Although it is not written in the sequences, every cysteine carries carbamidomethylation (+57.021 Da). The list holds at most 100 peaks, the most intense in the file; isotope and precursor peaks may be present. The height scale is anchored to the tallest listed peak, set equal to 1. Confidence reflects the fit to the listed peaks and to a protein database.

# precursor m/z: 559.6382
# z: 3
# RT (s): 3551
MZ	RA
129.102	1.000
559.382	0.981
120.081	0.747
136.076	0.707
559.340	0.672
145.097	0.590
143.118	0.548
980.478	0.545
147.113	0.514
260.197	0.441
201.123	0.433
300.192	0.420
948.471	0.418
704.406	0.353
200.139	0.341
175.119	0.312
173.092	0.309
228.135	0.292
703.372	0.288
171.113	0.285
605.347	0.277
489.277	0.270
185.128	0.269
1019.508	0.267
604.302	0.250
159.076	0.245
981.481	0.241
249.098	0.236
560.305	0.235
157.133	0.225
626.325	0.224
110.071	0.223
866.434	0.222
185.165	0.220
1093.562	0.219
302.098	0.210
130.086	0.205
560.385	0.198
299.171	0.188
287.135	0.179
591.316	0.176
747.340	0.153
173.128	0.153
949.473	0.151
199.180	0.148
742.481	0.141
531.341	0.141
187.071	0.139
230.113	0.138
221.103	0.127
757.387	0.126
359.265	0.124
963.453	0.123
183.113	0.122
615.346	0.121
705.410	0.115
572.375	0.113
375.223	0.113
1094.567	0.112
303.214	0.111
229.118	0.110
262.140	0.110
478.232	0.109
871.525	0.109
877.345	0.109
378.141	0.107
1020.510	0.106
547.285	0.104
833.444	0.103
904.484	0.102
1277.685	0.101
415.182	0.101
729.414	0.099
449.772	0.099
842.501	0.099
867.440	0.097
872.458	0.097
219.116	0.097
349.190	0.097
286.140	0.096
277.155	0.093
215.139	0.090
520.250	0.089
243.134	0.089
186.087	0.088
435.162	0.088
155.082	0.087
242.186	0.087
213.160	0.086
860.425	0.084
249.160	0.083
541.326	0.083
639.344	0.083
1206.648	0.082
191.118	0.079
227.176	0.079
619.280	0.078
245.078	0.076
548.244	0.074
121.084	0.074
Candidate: TANIALINYVDGEKR, probability 99%
Modifications: none; Molecular formula: C73H121N21O24; Calculated mass: 1675.8893 Da; Mass error: +2.0 ppm; Bonds covered: 12 of 14; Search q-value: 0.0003; Order not shown by the fragments: T1-A2, G12-E13
Peak identities: imm. Y at 136.076, a2 at 145.097, b2-18 at 155.082, b2 at 173.092, y1 at 175.119, b3 at 287.135, int(ANI) at 299.171, int(DGE) at 302.098, y2 at 303.214, y4 at 489.277, y9^2 at 547.285, y5 at 604.302, y11^2 at 639.344, y6 at 703.372, y7 at 866.434, y7 isotope at 867.440, y8-17 at 963.453, y8 at 980.478, y8 isotope at 981.481, y9 at 1093.562, y9 isotope at 1094.567, y10 at 1206.648, y11 at 1277.685

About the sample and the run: Proteolysis: trypsin. Instrument and fragmentation method: Orbitrap Exploris 480, HCD.